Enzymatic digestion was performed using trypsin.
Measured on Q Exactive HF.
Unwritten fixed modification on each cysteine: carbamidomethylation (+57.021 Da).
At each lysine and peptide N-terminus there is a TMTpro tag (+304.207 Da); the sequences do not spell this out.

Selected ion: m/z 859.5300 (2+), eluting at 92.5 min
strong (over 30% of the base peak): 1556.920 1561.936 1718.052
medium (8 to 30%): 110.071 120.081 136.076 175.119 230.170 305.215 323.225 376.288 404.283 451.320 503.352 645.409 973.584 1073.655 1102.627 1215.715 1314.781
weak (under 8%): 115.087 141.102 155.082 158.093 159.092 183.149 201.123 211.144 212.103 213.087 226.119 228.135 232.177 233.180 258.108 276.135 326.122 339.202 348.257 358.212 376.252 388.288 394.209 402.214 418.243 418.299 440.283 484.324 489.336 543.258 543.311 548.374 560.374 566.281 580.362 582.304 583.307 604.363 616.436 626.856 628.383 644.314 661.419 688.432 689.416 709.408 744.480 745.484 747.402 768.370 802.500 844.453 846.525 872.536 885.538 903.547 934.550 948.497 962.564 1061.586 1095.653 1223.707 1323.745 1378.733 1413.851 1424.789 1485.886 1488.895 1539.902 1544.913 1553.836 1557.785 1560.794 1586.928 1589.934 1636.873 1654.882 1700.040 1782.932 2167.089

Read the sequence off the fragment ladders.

Converting the precursor at m/z 859.5300 (2+) to neutral mass gives 1717.045 Da.

y series, read from the C-terminus, starting from water plus a proton (19.018):
y1 175.119: +156.101 = R
y? 645.409: +470.290 = a gap, not read here
y? 744.480: +99.071 = V
y? 872.536: +128.056 = possibly Q, or A + G
y? 973.584: +101.048 = T
y? 1102.627: +129.043 = E
y? 1215.715: +113.088 = L/I
y? 1314.781: +99.066 = V
Gap from the last y ion to MH+: 403.27 = V with the terminal +304.21

Reading the b ions from the N-terminus, with a proton (1.007) as the start:
b1 404.283: +403.276 = V with the terminal +304.21
b2 503.352: +99.069 = V
b3 616.436: +113.084 = L/I
b4 745.484: +129.048 = E
b5 846.525: +101.041 = T
b6 903.547: +57.022 = G
b8 1073.655: +170.108 = possibly A + V, or G + L/I

The complement of y 744.480 lies 71.03 from b 903.547: A

That gives VVLETGAV(470.290 Da)R; these steps do not settle the rest. Leu and Ile weigh the same, so both are written L.

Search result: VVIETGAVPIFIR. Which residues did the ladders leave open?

470.290 = PIFI (calculated 470.289)
Peptide mass: 1717.046 Da (calculated).

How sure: high
Fragment matches:
120.081: imm. F
158.093: y_1-NH3
175.119: y_1
228.135: GAV internal
305.215: whole tag
358.212: PIF internal
376.288: a_1
404.283: b_1
418.243: y_3-NH3
503.352: b_2
616.436: b_3
628.383: y_5-NH3
645.409: y_5
744.480: y_6
745.484: b_4
846.525: b_5
872.536: y_8
885.538: b_6-H2O
903.547: b_6
973.584: y_9
1073.655: b_8
1102.627: y_10
1215.715: y_11
1314.781: y_12
1718.052: parent